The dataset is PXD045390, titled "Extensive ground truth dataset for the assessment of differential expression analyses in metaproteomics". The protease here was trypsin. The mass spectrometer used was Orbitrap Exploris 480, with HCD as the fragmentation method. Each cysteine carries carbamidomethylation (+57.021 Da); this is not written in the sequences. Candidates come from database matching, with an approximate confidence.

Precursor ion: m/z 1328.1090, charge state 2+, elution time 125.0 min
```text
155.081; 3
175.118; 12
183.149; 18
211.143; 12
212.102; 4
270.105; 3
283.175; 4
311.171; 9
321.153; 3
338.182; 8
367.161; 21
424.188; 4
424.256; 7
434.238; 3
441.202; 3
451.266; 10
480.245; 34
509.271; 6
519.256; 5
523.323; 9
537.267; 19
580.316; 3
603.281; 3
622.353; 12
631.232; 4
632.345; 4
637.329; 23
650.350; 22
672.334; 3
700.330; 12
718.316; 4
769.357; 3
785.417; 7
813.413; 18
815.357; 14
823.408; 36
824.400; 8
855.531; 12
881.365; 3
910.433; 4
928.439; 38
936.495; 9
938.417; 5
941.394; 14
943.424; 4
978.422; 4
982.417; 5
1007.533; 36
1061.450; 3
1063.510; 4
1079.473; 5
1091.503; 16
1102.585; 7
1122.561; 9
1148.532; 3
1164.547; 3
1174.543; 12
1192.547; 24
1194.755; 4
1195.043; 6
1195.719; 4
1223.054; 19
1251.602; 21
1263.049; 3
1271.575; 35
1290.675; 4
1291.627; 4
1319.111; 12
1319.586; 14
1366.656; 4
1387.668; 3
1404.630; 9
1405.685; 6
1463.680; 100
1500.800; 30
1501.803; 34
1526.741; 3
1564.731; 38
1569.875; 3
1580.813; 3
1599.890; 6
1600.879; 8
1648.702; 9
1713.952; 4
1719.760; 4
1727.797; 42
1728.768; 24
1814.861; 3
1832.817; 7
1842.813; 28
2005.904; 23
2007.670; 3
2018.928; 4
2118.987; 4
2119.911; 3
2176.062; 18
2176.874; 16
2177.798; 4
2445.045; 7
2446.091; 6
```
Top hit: LPGPDGLYDYTPDEDAIWGELYR
Confidence: 99%
Modified residues: none
Molecular formula: C122H171N27O40
Monoisotopic mass: 2654.2177 Da
Error: -5.4 ppm
Bonds covered: 19 of 22
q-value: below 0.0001
Neutral mass: 2654.203 Da
Identified fragments:
155.081,int. PG
175.118,y1
183.149,a2
211.143,b2
321.153,y2-NH3
338.182,y2
367.161,int. PGPD
434.238,y3-NH3
451.266,y3
480.245,b5
509.271,a6
519.256,b6-H2O
537.267,b6
580.316,y4
622.353,a7
632.345,b7-H2O
637.329,y5
650.350,b7
785.417,a8
813.413,b8
823.408,y6
910.433,b9-H2O
928.439,b9
936.495,y7
1007.533,y8
1063.510,a10
1091.503,b10
1122.561,y9
1174.543,b11-H2O
1192.547,b11
1223.054,y21++
1251.602,y10
1263.049,y22-NH3++
1271.575,y22++
1319.111,precursor-H2O++
1319.586,precursor-NH3++
1404.630,b13
1463.680,y12
1564.731,y13
1648.702,b15
1719.760,b16
1727.797,y14
1832.817,b17
1842.813,y15
2005.904,y16
2018.928,b18
2118.987,y17